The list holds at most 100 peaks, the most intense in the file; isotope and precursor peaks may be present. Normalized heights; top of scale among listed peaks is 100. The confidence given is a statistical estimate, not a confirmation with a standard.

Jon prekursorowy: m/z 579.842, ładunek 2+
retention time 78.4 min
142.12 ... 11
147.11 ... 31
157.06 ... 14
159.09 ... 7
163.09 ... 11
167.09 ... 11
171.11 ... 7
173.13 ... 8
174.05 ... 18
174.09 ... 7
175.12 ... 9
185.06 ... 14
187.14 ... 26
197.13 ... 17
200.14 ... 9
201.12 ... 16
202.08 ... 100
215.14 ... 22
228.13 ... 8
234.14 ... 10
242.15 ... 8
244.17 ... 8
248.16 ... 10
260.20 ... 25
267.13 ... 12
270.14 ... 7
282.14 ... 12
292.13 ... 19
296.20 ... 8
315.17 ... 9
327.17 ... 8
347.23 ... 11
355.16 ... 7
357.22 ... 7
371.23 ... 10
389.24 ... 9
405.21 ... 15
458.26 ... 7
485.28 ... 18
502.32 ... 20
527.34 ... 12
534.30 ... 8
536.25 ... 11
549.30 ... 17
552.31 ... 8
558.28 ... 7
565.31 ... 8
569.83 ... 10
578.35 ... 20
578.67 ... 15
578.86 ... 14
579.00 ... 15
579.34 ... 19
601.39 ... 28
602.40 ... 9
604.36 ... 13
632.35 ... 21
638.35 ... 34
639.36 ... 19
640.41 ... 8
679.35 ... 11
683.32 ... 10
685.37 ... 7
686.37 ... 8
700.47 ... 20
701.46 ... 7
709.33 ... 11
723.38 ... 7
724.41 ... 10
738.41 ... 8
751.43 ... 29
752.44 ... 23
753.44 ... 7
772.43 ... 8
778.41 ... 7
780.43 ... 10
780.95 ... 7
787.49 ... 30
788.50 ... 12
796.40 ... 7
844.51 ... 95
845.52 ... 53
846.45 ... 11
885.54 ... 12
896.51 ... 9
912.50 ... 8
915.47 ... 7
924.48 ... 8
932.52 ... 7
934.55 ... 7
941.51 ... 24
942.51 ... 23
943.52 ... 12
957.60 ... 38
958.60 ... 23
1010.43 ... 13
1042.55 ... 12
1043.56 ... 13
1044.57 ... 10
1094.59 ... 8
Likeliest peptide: SNLGSVVLQ(deam)LK
Estimated confidence: 99%
Competing matches: none close
Monoisotopic mass: 1157.6656 Da; Intensity explained: 37%; From protein: ATP-dependent RNA helicase DHX15 (DHX15, O43143); Protein's organism: Homo sapiens; Measured neutral mass: 1157.669 Da
Peak assignments: 147.11 (y1); 174.09 (a2); 185.06 (b2-NH3); 202.08 (b2); 260.20 (y2); 315.17 (b3); 355.16 (b4-NH3); 371.23 (y3-H2O); 389.24 (y3); 502.32 (y4); 558.28 (b6); 601.39 (y5); 602.40 (y5+i); 700.47 (y6); 701.46 (y6+i); 787.49 (y7); 788.50 (y7+i); 844.51 (y8); 845.52 (y8+i); 957.60 (y9); 958.60 (y9+i)

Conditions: Source species: Homo sapiens. Recorded for this sample: strain: NB4; material: cells; medium: RPMI-1640; method: label-free nanoLC-MS/MS, Q Exactive, Top10 HCD. Digestion was done with trypsin. Fragmentation by HCD.